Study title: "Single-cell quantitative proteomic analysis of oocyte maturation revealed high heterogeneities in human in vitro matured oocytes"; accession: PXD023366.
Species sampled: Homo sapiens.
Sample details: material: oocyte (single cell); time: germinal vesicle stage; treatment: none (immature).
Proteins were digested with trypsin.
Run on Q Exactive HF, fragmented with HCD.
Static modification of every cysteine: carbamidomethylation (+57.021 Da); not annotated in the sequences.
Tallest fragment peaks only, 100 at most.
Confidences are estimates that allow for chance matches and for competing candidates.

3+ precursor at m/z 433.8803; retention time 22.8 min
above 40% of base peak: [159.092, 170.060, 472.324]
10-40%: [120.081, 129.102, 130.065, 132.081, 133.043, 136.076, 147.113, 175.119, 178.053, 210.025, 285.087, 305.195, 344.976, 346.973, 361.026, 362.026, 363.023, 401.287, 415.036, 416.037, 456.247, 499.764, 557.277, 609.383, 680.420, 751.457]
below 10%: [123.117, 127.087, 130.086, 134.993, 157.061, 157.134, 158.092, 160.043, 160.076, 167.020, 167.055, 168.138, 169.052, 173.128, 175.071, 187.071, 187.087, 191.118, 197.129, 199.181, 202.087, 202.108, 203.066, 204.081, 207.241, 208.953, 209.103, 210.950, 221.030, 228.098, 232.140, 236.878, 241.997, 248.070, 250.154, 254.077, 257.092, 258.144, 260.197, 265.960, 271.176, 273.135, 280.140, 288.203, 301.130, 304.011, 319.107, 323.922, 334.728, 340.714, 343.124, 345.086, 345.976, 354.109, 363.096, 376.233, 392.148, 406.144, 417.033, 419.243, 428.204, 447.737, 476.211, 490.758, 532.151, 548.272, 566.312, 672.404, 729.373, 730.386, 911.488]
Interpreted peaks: y1+ +R (175.12) | y2+ +L (288.20) | y3+ +I (401.29) | y4+ +A (472.32) | y5+ +H (609.38) | y5++ (305.20) | y6+ +A (680.42) | y6++ (340.71) | y7+ +A (751.46) | y7++ (376.23) | y8+ +C (911.49) | y8++ (456.25) | y9++ +S (499.76) | y10++ +D (557.28) | y1-NH3+ (158.09) | y2-NH3+ (271.18) | y8-NH3++ (447.74) | y9-H2O++ (490.76) | y10-H2O++ (548.27) | p-NH3+++ (428.20) | internal AAH (280.14) | internal SCA (319.11) | internal DSC-H2O (345.09) | internal DSC (363.10) | imm(C(cam)) (133.04) | imm(W) (159.09)
Sequences that fit:
  WDSCAAHAILR, 99%
Modifications: only the fixed ones | Molecular formula: C56H86N18O16S | Monoisotopic mass: 1298.6190 Da | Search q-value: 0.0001 | Order taken from the database: none